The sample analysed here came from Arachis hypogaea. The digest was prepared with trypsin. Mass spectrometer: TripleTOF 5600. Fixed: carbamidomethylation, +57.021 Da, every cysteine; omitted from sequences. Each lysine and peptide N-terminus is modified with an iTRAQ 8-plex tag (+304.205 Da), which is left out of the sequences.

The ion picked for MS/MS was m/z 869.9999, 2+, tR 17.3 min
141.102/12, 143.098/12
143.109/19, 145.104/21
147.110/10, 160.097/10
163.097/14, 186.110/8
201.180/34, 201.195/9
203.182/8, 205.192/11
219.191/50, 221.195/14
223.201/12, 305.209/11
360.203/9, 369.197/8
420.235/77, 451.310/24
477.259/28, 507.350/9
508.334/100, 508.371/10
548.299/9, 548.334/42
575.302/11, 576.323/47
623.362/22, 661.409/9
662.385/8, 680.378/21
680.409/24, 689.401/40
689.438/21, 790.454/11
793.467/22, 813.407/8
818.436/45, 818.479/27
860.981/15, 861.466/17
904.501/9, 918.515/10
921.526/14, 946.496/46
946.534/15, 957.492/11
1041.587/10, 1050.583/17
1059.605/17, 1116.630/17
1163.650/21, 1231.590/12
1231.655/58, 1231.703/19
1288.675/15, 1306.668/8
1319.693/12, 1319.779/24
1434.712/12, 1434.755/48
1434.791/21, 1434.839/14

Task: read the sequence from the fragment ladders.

The 2+ precursor at m/z 869.9999 corresponds to a neutral mass of 1737.985 Da.

y ladder as read from the C-terminus, with water plus a proton (19.018) as the base:
y1 451.310: +432.292 = K(+304.21)
y2 508.334: +57.024 = G
y3 623.362: +115.028 = perhaps D
y4 680.378: +57.016 = G
y5 793.467: +113.089 = L/I
y6 921.526: +128.059 = Q
y7 1050.583: +129.057 = E
y8 1163.650: +113.067 = L/I
Last y -> MH+ (whole peptide): 575.34 = a gap consistent with D + R, after taking off the terminal +304.21

b ladder, starting at 1.007 for a proton, read from the N-terminus:
b1 420.235: +419.228 = D with the terminal +304.21
b2 477.259: +57.024 = G
b3 576.323: +99.064 = V
b4 689.401: +113.078 = L/I
b5 818.436: +129.035 = E
b6 946.496: +128.060 = Q

Partial sequence: DGVLEQLG[115.028 Da]GK. Each L may be isoleucine.

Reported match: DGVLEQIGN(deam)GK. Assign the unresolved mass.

- N(deam): calculated 115.027, observed 115.028
Calculated mass 1737.972 Da; observed 1737.985 Da.

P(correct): 0.99
Ion assignments:
| m/z | ion |
|---|---|
| 508.33 | y2 |
| 420.24 | b1 |
| 1231.66 | b9 |
| 576.32 | b3 |
| 946.50 | b6 |
| 818.44 | b5 |
| 548.33 | a3 |
| 689.40 | b4 |
| 477.26 | b2 |
| 451.31 | y1 |
| 623.36 | y3 |
| 793.47 | y5 |
| 680.38 | y4 |
| 1163.65 | y8 |
| 1116.63 | b8 |
| 1059.61 | b7 |
| 861.47 | parent-NH3²⁺ |
| 1050.58 | y7 |
| 860.98 | parent-H2O²⁺ |
| 1288.68 | b10 |
| 921.53 | y6 |
| 790.45 | a5 |
| 305.21 | tag ion |
| 1041.59 | b7-H2O |
| 918.52 | a6 |
| 904.50 | y6-NH3 |